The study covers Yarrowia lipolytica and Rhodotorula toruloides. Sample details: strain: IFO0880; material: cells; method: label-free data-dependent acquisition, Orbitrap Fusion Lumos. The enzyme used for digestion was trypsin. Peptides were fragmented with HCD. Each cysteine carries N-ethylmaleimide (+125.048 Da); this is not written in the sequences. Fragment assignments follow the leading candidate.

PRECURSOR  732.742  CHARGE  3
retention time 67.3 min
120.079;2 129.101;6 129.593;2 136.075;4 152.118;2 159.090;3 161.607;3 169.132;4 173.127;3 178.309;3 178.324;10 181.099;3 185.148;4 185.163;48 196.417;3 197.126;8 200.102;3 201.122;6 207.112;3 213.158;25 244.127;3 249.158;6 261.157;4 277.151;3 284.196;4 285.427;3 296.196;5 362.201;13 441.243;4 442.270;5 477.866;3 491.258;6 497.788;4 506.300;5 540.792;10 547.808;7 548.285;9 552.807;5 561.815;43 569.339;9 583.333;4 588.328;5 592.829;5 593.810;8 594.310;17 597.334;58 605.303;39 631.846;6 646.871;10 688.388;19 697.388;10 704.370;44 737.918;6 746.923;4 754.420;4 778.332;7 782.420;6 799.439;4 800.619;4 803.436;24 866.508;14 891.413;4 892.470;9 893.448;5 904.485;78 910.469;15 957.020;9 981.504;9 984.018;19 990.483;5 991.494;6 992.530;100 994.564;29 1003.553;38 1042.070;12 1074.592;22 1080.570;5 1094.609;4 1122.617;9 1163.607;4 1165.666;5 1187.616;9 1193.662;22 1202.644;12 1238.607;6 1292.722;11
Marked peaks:
992.530 y18++
904.485 y8
597.334 b11++
185.163 a2
704.370 y6
561.815 b10++
605.303 y5
1003.553 y9
994.564 b9
213.158 b2
803.436 y7
1193.662 b11
1074.592 y10
984.018 y18-NH3++
688.388 b13-H2O++
866.508 b8
362.201 y3
1202.644 y11
1042.070 y19++
1292.722 b12
697.388 b13++
646.871 b12++
548.285 y4
1122.617 b10
569.339 b5
957.020 y17++
129.101 y1-H2O
201.122 internal-SL
737.918 b14-H2O++
592.829 y11-H2O++
588.328 b11-H2O++
1165.666 a11
552.807 b10-H2O++
261.157 y2
746.923 b14++
441.243 internal-LQQA
497.788 b9++
284.196 b3
244.127 y2-NH3
159.090 immonium W
173.127 internal-SL-CO
200.102 internal-QA
Plausible peptides:
  LVAERPSLQQAVTVVGWTNK - almost certain
Modifications: none; Formula: C98H162N28O29; Bonds covered: 15 of 19; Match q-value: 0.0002; Measured neutral mass: 2195.204 Da; Order taken from the database: E4-R5, P6-L8, N19-K20